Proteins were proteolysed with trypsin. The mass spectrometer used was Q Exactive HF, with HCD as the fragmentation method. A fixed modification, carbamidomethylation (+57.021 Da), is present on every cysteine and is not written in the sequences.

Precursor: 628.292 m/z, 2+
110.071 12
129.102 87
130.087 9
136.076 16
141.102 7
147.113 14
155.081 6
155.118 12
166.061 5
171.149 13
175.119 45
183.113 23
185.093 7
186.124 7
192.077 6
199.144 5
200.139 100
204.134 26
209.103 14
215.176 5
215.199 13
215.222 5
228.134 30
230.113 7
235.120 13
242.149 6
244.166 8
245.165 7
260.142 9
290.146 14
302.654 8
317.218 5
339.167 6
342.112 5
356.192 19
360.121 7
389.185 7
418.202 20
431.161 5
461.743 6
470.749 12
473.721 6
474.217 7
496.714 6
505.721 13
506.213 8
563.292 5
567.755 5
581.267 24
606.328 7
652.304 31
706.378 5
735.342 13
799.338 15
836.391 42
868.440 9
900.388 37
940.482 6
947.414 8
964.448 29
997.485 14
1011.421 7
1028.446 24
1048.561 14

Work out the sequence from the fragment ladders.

The precursor sits at m/z 628.292 with charge 2+, so the neutral mass is 1254.569 Da.

For the y series, read from the C-terminus and start from water plus a proton (19.018):
y1 175.119: +156.101 = R
y2 290.146: +115.027 = D
y3 418.202: +128.056 = Q
y4 581.267: +163.065 = Y
y5 652.304: +71.037 = A
y6 799.338: +147.034 = M(+15.99)
y7 900.388: +101.050 = T
y8 1028.446: +128.058 = Q
Gap between the last y ion and the whole peptide (MH+): 227.13 = a gap that may be A + R, or L/I + N, or Q + V (this step gives no order)

b ladder (N-terminus first), start = proton (1.007):
b2 228.134: +227.127 = a gap that may be A + R, or L/I + N, or Q + V (this step gives no order)
b3 356.192: +128.058 = Q

Sequence with mass gaps: [227.127 Da]QTM(+15.99)AYQDR.

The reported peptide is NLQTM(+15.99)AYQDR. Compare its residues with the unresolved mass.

227.127 Da is NL, whose residues add up to 227.127.
The peptide's calculated mass is 1254.566 Da.

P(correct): 0.99
Matched peaks: 136.076: imm(Y) | 175.119: y1 | 200.139: a2 | 228.134: b2 | 230.113: int. QT | 242.149: int. LQ | 290.146: y2 | 339.167: b3-17 | 356.192: b3 | 418.202: y3 | 505.721: y8-18(2+) | 506.213: y8-17(2+) | 581.267: y4 | 652.304: y5 | 735.342: y6-64 | 799.338: y6 | 836.391: y7-64 | 900.388: y7 | 964.448: y8-64 | 1011.421: y8-17 | 1028.446: y8